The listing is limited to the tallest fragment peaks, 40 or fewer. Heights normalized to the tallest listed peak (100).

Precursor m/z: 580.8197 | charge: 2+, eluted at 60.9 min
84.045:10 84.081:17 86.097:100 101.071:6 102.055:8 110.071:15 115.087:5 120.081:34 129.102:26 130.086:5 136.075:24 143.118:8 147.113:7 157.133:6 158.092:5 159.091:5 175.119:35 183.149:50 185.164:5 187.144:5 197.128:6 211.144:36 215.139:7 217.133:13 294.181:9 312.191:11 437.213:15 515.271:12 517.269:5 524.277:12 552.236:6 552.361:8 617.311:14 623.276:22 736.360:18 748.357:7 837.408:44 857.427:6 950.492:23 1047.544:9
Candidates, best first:
1. IPLTIADFDR (prob. 0.99)
Molecular formula: C53H85N13O16; Theoretical neutral mass: 1159.6237 Da; Precursor error: +1.0 ppm; Bond coverage: 8 of 9; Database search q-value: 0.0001; Observed mass: 1159.625 Da; Stretches of unproven order: F8-D9
Annotation: 86.097 = imm(L/I); 120.081 = imm(F); 158.092 = y1-NH3; 175.119 = y1; 183.149 = a2; 187.144 = internal LT-CO; 197.128 = internal LT-H2O; 211.144 = b2; 215.139 = internal LT; 294.181 = internal PLT-H2O; 312.191 = internal PLT; 437.213 = y3; 515.271 = y9-H2O(2+); 524.277 = y9(2+); 552.236 = y4; 623.276 = y5; 736.360 = y6; 837.408 = y7; 950.492 = y8; 1047.544 = y9

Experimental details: organism=Moorella thermoacetica ATCC 39073. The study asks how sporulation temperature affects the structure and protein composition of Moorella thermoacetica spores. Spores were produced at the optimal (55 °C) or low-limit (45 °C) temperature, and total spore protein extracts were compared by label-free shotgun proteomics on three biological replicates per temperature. Sample conditions: strain: ATCC 39073; material: spores; treatment: sporulation at 55 °C; medium: meat liver agar; extract: total spore protein extract. enzyme=trypsin. Note that the data were acquired on Exactive Plus with HCD fragmentation.